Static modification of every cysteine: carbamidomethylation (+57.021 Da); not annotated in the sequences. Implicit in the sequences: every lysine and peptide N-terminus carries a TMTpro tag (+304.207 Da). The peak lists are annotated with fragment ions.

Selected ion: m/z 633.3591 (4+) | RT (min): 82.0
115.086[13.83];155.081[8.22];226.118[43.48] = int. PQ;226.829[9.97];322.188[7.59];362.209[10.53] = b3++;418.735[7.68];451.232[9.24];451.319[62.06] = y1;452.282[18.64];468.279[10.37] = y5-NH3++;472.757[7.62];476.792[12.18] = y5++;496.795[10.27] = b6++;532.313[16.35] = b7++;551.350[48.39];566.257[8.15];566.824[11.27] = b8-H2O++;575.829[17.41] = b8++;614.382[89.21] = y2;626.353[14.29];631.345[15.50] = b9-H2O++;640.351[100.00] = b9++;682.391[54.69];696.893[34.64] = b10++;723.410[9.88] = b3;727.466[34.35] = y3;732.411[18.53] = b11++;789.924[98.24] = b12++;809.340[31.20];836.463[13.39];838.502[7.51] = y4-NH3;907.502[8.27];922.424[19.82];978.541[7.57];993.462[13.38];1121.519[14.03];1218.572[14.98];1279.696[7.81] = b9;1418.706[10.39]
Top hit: RFDGVLASELADPQLYK
Conf.: secure, 99%
Modifications: only the fixed ones; Monoisotopic mass: 2529.4088 Da; Precursor error: -0.6 ppm; Measured neutral mass: 2529.407 Da

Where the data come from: Protease used: trypsin. What were the spectra measured on? Orbitrap Fusion Lumos.